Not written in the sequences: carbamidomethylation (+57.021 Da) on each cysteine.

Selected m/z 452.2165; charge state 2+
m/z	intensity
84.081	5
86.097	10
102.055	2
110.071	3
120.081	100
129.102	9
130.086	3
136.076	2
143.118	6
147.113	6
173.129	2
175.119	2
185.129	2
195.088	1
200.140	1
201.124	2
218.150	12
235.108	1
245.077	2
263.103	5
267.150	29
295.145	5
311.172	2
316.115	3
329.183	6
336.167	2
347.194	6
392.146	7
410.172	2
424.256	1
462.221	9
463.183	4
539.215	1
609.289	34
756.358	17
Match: FFFN[Deamidated]EAK
Assignment confidence: secure, 99%
Theoretical neutral mass: 902.4174 Da
Error: +1.1 ppm
Matched intensity: 89%
Precursor neutral mass: 902.418 Da
Order not fixed by the main ion series: none
Matched peaks: 147.113 y(1) +K, 218.150 y(2) +A, 347.194 y(3) +E, 462.221 y(4) +N[Deamidated], 609.289 y(5) +F, 756.358 y(6) +F, 295.145 b(2) +FF, 129.102 y(1)-H2O, 130.086 y(1)-NH3, 200.140 y(2)-H2O, 201.124 y(2)-NH3, 329.183 y(3)-H2O, 267.150 a(2), 235.108 internal FN[Deamidated]-CO, 245.077 internal N[Deamidated]E, 263.103 internal FN[Deamidated], 316.115 internal N[Deamidated]EA, 392.146 internal FN[Deamidated]E, 410.172 internal FFN[Deamidated], 463.183 internal FN[Deamidated]EA, 539.215 internal FFN[Deamidated]E, 84.081 immonium K-NH3, 102.055 immonium E, 120.081 immonium F

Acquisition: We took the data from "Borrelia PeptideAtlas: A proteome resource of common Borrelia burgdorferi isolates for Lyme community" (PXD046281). The biological source of the sample is Borreliella burgdorferi.